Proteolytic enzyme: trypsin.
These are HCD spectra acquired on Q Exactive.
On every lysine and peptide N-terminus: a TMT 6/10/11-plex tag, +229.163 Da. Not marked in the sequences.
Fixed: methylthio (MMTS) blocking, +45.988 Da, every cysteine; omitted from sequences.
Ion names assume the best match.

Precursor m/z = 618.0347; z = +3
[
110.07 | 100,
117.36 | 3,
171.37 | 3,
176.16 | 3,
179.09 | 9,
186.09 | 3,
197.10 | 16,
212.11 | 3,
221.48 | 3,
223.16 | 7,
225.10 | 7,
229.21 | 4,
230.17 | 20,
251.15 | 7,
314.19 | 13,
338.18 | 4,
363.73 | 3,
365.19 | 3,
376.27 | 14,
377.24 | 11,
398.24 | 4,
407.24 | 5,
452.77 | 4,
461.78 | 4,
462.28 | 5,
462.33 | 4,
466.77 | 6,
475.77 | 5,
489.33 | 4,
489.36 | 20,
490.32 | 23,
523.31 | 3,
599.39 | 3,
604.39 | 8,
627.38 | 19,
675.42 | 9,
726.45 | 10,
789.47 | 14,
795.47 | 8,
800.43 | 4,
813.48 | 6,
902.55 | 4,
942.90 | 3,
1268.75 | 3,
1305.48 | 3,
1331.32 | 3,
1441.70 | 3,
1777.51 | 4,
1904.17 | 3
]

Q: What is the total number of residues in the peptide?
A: Length: 12 residues.

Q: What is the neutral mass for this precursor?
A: Mass (neutral) 1851.082 Da, computed as (m/z − 1.00728) × 3.

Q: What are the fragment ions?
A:
376.27: y1 +K
489.36: y2 +I
604.39: y3 +D
675.42: y4 +A
789.47: y5 +N
902.55: y6 +L
377.24: b1 +F
490.32: b2 +I
627.38: b3 +H
314.19: b3++
726.45: b4 +V
363.73: b4++
813.48: b5 +S
407.24: b5++
475.77: b6++ +H
795.47: b5-H2O
398.24: b5-H2O++
466.77: b6-H2O++
523.31: b7-H2O++
462.33: a2
599.39: a3
186.09: NA internal
197.10: SH-CO internal
223.16: IH-CO internal
225.10: SH internal
251.15: IH internal
338.18: SHL internal
365.19: HLN internal
110.07: immonium H
230.17: whole tag

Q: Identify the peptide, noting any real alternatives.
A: FIHVSHLNADIK (confidence 99%)